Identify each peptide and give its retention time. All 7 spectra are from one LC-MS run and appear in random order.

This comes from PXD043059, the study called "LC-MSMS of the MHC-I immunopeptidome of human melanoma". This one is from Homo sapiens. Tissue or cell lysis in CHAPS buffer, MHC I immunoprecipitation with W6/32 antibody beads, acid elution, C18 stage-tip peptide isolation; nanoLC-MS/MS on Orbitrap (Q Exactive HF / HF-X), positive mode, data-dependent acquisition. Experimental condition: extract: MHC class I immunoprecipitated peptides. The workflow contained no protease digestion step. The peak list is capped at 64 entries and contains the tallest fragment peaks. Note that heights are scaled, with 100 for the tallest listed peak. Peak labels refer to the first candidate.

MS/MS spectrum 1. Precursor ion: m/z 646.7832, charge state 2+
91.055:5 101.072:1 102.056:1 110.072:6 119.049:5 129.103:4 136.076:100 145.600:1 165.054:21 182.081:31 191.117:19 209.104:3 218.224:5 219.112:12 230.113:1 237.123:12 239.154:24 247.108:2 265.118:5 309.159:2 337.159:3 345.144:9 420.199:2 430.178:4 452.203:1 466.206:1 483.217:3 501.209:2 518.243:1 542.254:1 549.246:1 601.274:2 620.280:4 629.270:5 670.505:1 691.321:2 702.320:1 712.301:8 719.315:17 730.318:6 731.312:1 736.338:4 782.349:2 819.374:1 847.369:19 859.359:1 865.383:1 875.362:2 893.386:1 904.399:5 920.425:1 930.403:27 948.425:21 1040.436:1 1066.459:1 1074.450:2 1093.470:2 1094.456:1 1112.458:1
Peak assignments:
y1: 182.081
y2: 345.144
y6: 782.349
y8: 1074.450
b2: 219.112
b6: 719.315
b7: 847.369
b8: 948.425
y7-H2O: 893.386
b8-H2O: 930.403
b8-NH3++: 466.206
b9-H2O: 1093.470
b9-NH3: 1094.456
a2: 191.117
a6: 691.321
a7: 819.374
a8: 920.425
int HA: 209.104
int QT: 230.113
int TY-CO: 237.123
int TY-H2O: 247.108
int TY: 265.118
int HAQ: 337.159
int YEHA: 501.209
imm(Q): 101.072
imm(E): 102.056
imm(H): 110.072
imm(Y): 136.076
Candidate: AFYEHAQTYY 0.99
Eluted at 59.9 min

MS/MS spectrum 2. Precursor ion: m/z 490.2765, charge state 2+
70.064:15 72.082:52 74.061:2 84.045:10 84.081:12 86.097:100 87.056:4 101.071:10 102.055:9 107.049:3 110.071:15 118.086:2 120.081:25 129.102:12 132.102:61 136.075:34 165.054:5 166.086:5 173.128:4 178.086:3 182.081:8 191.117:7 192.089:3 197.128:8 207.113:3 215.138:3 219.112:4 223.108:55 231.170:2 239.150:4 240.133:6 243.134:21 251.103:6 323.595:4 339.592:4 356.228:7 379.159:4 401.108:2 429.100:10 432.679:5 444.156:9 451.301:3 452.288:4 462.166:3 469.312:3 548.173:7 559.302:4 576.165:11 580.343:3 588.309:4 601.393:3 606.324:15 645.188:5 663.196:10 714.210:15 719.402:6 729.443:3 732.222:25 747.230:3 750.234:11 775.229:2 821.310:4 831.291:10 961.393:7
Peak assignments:
y1: 132.102
y5: 601.393
y6: 729.443
b2: 251.103
b3: 379.159
b5: 606.324
b6: 719.402
y2-H2O: 243.134
y6-H2O++: 356.228
b5-H2O: 588.309
a2: 223.108
int QKVI: 469.312
imm(V): 72.082
imm(E-H2O): 84.045
imm(K-NH3): 84.081
imm(L/I): 86.097
imm(Q): 101.071
imm(E): 102.055
imm(Y): 136.075
Candidate: SYQKVIEL 0.98
Eluted at 67.0 min

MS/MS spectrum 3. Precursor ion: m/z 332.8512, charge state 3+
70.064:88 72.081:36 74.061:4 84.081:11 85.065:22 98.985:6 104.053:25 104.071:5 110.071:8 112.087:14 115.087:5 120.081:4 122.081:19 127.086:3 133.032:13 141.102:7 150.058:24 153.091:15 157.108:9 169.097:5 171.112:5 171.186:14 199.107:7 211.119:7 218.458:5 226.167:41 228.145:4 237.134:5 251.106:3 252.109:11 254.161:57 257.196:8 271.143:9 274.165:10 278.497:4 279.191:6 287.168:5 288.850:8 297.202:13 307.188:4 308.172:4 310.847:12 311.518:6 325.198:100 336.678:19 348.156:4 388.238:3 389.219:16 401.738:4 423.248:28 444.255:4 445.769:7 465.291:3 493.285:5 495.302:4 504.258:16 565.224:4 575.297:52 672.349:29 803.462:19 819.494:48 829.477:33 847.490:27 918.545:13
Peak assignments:
y1: 150.058
y2: 251.106
y3: 348.156
y4: 504.258
y5: 575.297
y6: 672.349
y6++: 336.678
b2: 254.161
b3: 325.198
b5: 493.285
b8: 847.490
b2-NH3: 237.134
b3-H2O: 307.188
b3-NH3: 308.172
b8-H2O: 829.477
a2: 226.167
a3: 297.202
a5: 465.291
a8: 819.494
int PA-CO: 141.102
int PA: 169.097
int PT-CO: 171.112
int PT: 199.107
int AR: 228.145
imm(P): 70.064
imm(T): 74.061
imm(M): 104.053
imm(R-NH3): 112.087
Candidate: RPAPARPTM 0.99
Eluted at 30.5 min

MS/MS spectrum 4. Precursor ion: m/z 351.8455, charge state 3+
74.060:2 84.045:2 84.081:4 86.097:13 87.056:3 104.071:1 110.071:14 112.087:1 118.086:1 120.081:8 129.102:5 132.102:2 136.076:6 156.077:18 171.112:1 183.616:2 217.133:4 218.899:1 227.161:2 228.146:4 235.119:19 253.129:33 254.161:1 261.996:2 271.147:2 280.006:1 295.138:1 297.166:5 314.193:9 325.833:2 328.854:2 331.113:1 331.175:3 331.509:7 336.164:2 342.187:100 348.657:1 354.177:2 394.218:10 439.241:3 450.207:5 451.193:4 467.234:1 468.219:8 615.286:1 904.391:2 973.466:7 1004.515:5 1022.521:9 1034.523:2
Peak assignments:
y1: 156.077
y2: 253.129
y3: 354.177
y4: 468.219
y5: 615.286
b2: 228.146
b3: 342.187
b4: 439.241
y2-H2O: 235.119
y3-H2O: 336.164
y4-H2O: 450.207
y4-NH3: 451.193
a3: 314.193
imm(T): 74.060
imm(N): 87.056
imm(H): 110.071
imm(R-NH3): 112.087
imm(F): 120.081
Candidate: RANPFNTPH 0.99
Eluted at 37.1 min

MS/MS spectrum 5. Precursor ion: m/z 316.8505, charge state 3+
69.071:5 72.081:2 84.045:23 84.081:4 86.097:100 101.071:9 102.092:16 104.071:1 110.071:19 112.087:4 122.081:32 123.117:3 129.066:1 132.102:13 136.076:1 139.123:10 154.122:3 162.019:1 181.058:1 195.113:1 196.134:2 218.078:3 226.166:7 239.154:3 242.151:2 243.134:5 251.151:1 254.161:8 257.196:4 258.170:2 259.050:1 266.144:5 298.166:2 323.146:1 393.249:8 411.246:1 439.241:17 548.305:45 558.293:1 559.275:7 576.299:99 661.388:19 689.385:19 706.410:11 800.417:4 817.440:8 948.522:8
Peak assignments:
y1: 132.102
b2: 254.161
b4: 439.241
b5: 576.299
b6: 689.385
b7: 817.440
y2-H2O: 242.151
y2-NH3: 243.134
b5-H2O: 558.293
b5-NH3: 559.275
b7-NH3: 800.417
a2: 226.166
a4: 411.246
a5: 548.305
a6: 661.388
int HI: 251.151
int GQH: 323.146
imm(Q-NH3): 84.045
imm(L/I): 86.097
imm(Q): 101.071
imm(H): 110.071
imm(R-NH3): 112.087
Candidate: RPGQHIQL 0.99
Eluted at 40.1 min

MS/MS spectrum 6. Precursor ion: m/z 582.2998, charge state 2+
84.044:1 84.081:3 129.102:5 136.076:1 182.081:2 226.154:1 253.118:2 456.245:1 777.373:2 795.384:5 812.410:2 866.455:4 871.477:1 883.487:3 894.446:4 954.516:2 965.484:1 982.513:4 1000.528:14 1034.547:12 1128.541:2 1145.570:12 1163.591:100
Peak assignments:
y1: 182.081
y2: 253.118
y8: 1034.547
b6: 812.410
b7++: 456.245
b8: 982.513
b6-NH3: 795.384
b7-NH3: 894.446
b8-NH3: 965.484
a8: 954.516
p: 1163.591
imm(E-H2O): 84.044
imm(Y): 136.076
Candidate: EQRRQNVAY 0.99
Eluted at 24.8 min

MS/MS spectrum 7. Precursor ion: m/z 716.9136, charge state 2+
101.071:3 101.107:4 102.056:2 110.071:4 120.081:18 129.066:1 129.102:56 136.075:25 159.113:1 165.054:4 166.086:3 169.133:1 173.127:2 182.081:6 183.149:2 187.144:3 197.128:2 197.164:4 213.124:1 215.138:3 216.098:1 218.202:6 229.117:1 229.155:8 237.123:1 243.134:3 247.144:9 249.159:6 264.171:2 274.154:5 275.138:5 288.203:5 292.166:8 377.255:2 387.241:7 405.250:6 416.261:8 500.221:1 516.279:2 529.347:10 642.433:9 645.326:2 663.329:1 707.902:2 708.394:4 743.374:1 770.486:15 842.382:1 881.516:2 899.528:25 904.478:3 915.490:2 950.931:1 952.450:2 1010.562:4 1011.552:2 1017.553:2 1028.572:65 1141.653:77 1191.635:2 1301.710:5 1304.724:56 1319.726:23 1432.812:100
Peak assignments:
y2: 288.203
y3: 416.261
y4: 529.347
y5: 642.433
y6: 770.486
y7: 899.528
y8: 1028.572
y9: 1141.653
y10: 1304.724
b2: 292.166
b3: 405.250
b5: 663.329
b7: 904.478
b8: 1017.553
b10: 1301.710
y7-H2O: 881.516
y8-H2O: 1010.562
y8-NH3: 1011.552
b2-H2O: 274.154
b2-NH3: 275.138
b3-H2O: 387.241
b4-H2O: 516.279
b5-H2O: 645.326
a1: 101.107
a2: 264.171
a3: 377.255
p-H2O++: 707.902
p-NH3++: 708.394
p: 1432.812
int IE-CO: 215.138
int IE: 243.134
imm(Q): 101.071
imm(E): 102.056
imm(Y): 136.075
Candidate: KYIEEQLLQRI 0.99
Eluted at 77.9 min